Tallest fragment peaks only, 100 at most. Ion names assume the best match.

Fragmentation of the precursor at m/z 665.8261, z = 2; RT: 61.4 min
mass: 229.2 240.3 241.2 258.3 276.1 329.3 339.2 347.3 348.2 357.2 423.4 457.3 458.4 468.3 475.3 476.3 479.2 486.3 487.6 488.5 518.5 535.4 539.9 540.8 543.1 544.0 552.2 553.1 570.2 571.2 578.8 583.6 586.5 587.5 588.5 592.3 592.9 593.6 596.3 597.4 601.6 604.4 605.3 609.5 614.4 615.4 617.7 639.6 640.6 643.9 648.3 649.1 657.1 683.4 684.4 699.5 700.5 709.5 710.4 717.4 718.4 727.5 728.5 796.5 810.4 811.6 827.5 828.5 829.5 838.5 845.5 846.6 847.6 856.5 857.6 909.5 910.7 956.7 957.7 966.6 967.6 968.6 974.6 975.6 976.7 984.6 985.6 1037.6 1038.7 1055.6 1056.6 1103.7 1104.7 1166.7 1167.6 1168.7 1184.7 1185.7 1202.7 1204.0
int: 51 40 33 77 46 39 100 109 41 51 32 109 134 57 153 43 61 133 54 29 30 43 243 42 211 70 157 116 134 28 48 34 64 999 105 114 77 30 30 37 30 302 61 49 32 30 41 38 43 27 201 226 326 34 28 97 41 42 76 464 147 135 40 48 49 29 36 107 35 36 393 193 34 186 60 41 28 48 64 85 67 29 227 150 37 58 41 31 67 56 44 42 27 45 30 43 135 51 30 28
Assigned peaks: y3 +AEK 347.3 | y4 +Q 475.3 | y5 +E 604.4 | y6 +L 717.4 | y7 +K 845.5 | y8 +E 974.6 | y9^2+ +Q 552.2 | y10^2+ +A 587.5 | b2 +(fo)-EA 229.2 | b3 +Q 357.2 | b4 +E 486.3 | b5 +K 614.4 | b6 +L 727.5 | b7 +E 856.5 | b8 +Q 984.6 | b9 +A 1055.6 | b10 +E 1184.7 | y2-H2O 258.3 | y4-H2O 457.3 | y7-H2O 827.5 | y9-H2O^2+ 543.1 | b3-H2O 339.2 | b4-H2O 468.3 | b5-H2O 596.3 | b6-H2O 709.5 | b6-NH3 710.4 | b7-H2O 838.5 | b8-H2O 966.6 | b9-H2O 1037.6 | y4-NH3 or a4 458.4 | y6-H2O or a6 699.5 | y7-NH3 or a7 828.5 | precursor-H2O^2+ 657.1 | y4 isotope 476.3 | y5 isotope 605.3 | y6 isotope 718.4 | b6 isotope 728.5 | y7 isotope 846.6 | b7 isotope 857.6 | b8-H2O isotope 967.6 | y8 isotope 975.6 | b8 isotope 985.6 | b9 isotope 1056.6 | b10 isotope 1185.7
Assignment: (fo)-EAQEKLEQAEK 90%
Calculated mass: 1329.6412 Da | Precursor error: -2.7 ppm | Share of listed intensity explained: 66% | Residues the ladder does not order: none

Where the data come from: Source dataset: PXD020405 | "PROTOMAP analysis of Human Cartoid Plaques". This one is from Homo sapiens. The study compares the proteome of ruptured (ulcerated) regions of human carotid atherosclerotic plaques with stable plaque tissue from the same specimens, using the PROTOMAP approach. Sample conditions: material: carotid atherosclerotic plaque tissue; clinical group: carotid atherosclerosis; method: SDS-PAGE in-gel tryptic digest, label-free LC-MS/MS; fraction: gel band 14. Enzyme: trypsin. The method of fragmentation was CID. Fragment tolerance: 0.5 m/z.